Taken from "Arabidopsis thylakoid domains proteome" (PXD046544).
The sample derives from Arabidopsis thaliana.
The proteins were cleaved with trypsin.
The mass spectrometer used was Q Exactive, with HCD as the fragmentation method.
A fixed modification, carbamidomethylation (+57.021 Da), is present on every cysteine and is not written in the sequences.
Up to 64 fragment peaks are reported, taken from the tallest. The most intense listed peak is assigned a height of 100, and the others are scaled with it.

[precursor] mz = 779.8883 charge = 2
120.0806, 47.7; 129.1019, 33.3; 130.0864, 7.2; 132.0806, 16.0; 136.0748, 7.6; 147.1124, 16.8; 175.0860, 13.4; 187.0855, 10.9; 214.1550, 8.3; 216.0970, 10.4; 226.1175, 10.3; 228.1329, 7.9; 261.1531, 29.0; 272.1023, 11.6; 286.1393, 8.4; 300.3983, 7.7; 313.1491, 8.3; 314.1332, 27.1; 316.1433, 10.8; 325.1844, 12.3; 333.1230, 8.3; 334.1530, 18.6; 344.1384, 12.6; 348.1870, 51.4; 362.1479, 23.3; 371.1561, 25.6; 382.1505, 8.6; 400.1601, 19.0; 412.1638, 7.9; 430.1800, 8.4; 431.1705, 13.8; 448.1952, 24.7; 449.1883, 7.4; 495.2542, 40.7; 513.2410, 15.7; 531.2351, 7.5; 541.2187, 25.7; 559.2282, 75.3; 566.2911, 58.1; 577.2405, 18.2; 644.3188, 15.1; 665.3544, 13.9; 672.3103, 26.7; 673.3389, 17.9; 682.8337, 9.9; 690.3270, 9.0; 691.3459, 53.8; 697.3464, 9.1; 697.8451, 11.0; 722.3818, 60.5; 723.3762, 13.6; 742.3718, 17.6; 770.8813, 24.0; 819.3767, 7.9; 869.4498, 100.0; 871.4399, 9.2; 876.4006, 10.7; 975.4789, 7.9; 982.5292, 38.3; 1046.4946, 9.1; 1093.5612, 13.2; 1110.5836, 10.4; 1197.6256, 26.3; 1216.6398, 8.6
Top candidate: [Formyl]-FWSQIFGVAFSNK
Certainty: likely, 75%
Close rivals: anything else [long shot, 25%]
Explained peaks: 120.0806 = imm F, 129.1019 = y1-18, 130.0864 = y1-17, 147.1124 = y1, 216.0970 = internal SQ, 228.1329 = internal GVA, 261.1531 = y2, 334.1530 = a2, 344.1384 = b2-18, 348.1870 = y3, 362.1479 = b2, 431.1705 = b3-18, 449.1883 = b3, 495.2542 = y4, 559.2282 = b4-18, 566.2911 = y5, 577.2405 = b4, 665.3544 = y6, 672.3103 = b5-18, 690.3270 = b5, 722.3818 = y7, 770.8813 = parent-18^2+, 819.3767 = b6-18, 869.4498 = y8, 876.4006 = b7-18, 975.4789 = b8-18, 982.5292 = y9, 1046.4946 = b9-18, 1093.5612 = y10-17, 1110.5836 = y10, 1197.6256 = y11